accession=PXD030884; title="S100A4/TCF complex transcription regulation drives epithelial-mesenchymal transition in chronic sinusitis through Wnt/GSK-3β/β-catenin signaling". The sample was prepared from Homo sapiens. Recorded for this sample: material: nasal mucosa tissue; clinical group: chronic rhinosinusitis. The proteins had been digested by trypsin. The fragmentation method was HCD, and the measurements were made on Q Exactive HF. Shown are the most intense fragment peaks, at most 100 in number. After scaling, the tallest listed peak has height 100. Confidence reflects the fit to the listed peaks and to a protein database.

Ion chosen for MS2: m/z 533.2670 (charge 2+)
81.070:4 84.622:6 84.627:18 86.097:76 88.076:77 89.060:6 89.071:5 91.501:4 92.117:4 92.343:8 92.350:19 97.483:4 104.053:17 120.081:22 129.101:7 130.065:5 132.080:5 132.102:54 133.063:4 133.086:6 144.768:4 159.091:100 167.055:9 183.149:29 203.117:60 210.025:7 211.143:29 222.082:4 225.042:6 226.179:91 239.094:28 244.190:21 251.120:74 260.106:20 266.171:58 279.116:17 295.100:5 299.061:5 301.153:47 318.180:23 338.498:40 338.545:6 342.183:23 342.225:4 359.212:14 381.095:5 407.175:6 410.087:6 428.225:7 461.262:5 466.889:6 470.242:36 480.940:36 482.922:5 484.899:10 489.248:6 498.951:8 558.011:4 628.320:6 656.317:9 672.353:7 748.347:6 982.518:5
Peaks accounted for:
- y1, 132.10
- y2, 318.18
- b2, 279.12
- b4, 489.25
- b6, 748.35
- y3-H2O, 428.23
- a2, 251.12
- internal MPI, 342.18
- internal PIMQ, 470.24
- internal PIMQW, 656.32
- L/I immonium, 86.10
- M immonium, 104.05
- F immonium, 120.08
- W immonium, 159.09
Possible identities:
#1 FMPIMQWL [0.55]
Measured neutral mass: 1064.519 Da